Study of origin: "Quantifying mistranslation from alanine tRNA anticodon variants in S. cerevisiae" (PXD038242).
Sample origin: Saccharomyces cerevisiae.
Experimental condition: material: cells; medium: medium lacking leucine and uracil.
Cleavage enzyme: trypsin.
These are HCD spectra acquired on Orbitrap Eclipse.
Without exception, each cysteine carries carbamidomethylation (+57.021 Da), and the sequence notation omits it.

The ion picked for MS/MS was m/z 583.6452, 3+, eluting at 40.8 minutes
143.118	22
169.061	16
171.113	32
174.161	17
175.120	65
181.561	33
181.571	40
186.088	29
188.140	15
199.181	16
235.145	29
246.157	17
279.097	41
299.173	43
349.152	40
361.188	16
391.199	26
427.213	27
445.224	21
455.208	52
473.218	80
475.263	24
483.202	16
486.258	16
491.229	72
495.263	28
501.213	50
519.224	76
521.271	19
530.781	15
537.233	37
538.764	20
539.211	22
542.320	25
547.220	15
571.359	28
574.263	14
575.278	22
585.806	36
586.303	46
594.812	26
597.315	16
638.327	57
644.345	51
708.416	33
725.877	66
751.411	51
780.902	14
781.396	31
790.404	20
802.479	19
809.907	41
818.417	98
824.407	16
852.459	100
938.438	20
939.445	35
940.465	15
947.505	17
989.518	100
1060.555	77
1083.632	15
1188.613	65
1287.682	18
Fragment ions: 175.120 (y1+ +R), 475.263 (y4+ +NSV), 638.327 (y5+ +Y), 751.411 (y6+ +L), 852.459 (y7+ +T), 989.518 (y8+ +H), 495.263 (y8++), 1060.555 (y9+ +A), 530.781 (y9++), 1188.613 (y10+ +Q), 594.812 (y10++), 1287.682 (y11+ +V), 644.345 (y11++), 725.877 (y12++ +Y), 818.417 (y14++ +GQ), 171.113 (b2+ +LG), 299.173 (b3+ +Q), 486.258 (y8-H2O++), 585.806 (y10-H2O++), 586.303 (y10-NH3++), 780.902 (y13-H2O++), 781.396 (y13-NH3++), 809.907 (y14-NH3++), 143.118 (a2+), 186.088 (int GQ), 349.152 (int GQY), 391.199 (int QYV)
Assignment: LGQYVQAHTLYNSVR
Match confidence: confident
Modifications: none
Molecular formula: C78H121N23O23
Precursor error: +7.5 ppm
Matched intensity: 54%
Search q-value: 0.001
From protein: Probable proteasome subunit alpha type-7 (PRE10, P21242)
Protein positions: 116-130
Organism: Saccharomyces cerevisiae
Precursor neutral mass: 1747.914 Da
Residues the ladder does not order: N12-V14